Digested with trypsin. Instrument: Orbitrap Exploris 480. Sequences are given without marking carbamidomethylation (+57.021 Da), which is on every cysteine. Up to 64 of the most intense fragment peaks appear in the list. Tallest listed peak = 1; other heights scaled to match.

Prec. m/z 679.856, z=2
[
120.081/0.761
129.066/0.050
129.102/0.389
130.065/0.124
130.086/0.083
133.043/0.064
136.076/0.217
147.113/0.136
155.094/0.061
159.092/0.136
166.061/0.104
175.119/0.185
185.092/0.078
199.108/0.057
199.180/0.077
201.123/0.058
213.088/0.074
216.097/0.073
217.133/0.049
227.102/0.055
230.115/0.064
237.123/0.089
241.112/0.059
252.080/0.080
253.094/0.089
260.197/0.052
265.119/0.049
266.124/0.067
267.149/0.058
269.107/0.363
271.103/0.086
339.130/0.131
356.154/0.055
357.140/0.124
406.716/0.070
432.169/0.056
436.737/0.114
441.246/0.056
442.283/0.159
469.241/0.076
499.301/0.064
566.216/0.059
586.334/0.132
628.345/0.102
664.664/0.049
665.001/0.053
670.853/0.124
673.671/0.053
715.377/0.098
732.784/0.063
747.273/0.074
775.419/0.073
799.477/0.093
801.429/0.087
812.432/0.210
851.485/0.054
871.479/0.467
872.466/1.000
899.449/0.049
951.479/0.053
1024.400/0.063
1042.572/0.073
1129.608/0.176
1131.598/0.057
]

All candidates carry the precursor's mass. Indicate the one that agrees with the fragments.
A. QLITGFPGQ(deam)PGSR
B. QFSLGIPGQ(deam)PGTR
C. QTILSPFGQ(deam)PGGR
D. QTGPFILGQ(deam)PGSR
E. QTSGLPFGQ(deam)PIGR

E

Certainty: good
Peak annotations: y1 = 175.119 | y4 = 442.283 | y6 = 628.345 | y7 = 775.419 | y8 = 872.466 | y8^2 = 436.737 | y10 = 1042.572 | y11 = 1129.608 | b2 = 230.115 | b2-NH3 = 213.088 | b4-H2O = 356.154 | b4-NH3 = 357.140 | b5-H2O = 469.241 | precursor-H2O^2 = 670.853 | immonium F = 120.081